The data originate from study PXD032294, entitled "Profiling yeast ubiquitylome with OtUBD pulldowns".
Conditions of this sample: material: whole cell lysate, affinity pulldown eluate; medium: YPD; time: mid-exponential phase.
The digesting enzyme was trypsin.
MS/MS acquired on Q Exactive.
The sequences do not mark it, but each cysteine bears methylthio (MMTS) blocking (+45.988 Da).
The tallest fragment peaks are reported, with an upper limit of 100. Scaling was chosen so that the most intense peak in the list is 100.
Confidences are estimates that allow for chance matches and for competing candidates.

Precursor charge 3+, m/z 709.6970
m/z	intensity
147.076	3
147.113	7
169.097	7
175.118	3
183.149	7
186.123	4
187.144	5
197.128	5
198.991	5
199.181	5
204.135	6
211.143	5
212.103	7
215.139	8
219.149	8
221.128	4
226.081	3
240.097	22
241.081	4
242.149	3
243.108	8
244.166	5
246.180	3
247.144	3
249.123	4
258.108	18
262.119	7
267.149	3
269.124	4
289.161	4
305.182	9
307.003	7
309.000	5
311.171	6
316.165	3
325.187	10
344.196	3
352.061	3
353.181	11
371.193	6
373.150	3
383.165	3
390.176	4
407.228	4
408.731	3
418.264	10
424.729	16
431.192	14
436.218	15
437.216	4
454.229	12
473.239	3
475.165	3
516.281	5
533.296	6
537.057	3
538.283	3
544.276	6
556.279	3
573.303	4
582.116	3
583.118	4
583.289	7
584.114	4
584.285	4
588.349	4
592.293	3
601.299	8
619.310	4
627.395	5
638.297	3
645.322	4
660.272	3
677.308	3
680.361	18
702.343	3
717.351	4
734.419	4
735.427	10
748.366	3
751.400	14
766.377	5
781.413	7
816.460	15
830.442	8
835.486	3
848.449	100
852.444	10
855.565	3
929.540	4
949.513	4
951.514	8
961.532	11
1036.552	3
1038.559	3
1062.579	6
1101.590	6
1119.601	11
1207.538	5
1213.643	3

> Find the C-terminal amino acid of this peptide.
The residue is lysine (K).

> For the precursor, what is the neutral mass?
2126.069 Da, from (m/z − 1.00728) × 3.

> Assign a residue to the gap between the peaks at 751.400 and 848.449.
The two peaks differ by 97.049; this matches proline (P), residue mass 97.053.

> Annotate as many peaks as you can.
147.113 y1, 169.097 internal-PA, 183.149 internal-LP-CO, 186.123 y2-H2O, 187.144 internal-IT-CO, 197.128 internal-IT-H2O, 204.135 y2, 211.143 internal-LP, 215.139 internal-IT, 221.128 internal-TF-CO, 240.097 b2-H2O, 241.081 b2-NH3, 242.149 internal-QI, 243.108 internal-NQ, 249.123 internal-TF, 258.108 b2, 262.119 internal-FN, 267.149 y5^2+, 305.182 y3, 316.165 internal-PAF, 353.181 b3-H2O, 371.193 b3, 390.176 internal-FNQ, 418.264 y4, 424.729 y8^2+, 431.192 internal-PAFD, 454.229 b4-H2O, 533.296 y5, 544.276 internal-PAFDL, 601.299 b5-H2O, 619.310 b5, 645.322 internal-PAFDLT, 680.361 y6, 748.366 b6-H2O, 751.400 y7, 766.377 b6, 830.442 y8-H2O, 848.449 y8, 961.532 y9, 1062.579 y10, 1101.590 y11-H2O, 1119.601 y11

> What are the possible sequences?
EQITFFNQGTLPAFDLTGK, probability 0.99
Likely co-fragmented peptide: VFPPTELTAAAVLPNVVYPK, 3+, precursor 709.40. Ions: 244.166 y2, 247.144 b2, 344.196 b3, 407.228 y3, 816.460 y7, 929.540 y8